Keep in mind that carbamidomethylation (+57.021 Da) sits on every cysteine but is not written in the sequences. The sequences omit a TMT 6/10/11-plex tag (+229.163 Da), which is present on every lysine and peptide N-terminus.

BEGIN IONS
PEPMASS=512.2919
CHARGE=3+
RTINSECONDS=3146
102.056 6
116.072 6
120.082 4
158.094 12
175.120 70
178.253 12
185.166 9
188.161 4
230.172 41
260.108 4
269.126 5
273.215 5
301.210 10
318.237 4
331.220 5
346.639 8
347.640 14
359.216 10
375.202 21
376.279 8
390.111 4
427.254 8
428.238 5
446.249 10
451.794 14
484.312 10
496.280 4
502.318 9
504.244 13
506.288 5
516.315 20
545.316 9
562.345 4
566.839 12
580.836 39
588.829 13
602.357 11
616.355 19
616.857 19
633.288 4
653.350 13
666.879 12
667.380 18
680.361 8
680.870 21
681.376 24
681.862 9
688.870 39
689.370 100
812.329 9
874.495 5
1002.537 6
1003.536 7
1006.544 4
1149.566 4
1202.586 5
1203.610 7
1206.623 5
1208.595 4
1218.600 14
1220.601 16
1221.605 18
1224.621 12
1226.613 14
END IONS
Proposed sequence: ESVKEEAER 99%
PTMs: only the fixed ones | Calculated monoisotopic mass: 1533.8404 Da | Mass error: +8.7 ppm | Cleavages seen: 8 of 8 | Source protein: Small ribosomal subunit protein uS2 (rpsB, B8FRG5) | Species: Desulfitobacterium hafniense | Specificity: one end was not made by the enzyme
Fragment matches: 175.120 [y1], 375.202 [y3], 504.244 [y4], 633.288 [y5], 588.829 [y8^2], 359.216 [b1], 446.249 [b2], 545.316 [b3], 451.794 [b4^2], 516.315 [b5^2], 580.836 [b6^2], 616.355 [b7^2], 158.094 [y1-NH3], 428.238 [b2-H2O], 331.220 [a1], 506.288 [precursor-H2O^3], 102.056 [imm. E], 230.172 [whole tag], 616.857 [b7^2+i]

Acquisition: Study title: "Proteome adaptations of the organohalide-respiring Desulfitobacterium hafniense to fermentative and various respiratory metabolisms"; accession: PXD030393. The sample originates from Desulfitobacterium hafniense DCB-2. Digest: trypsin. Measured on Orbitrap Fusion Lumos (HCD).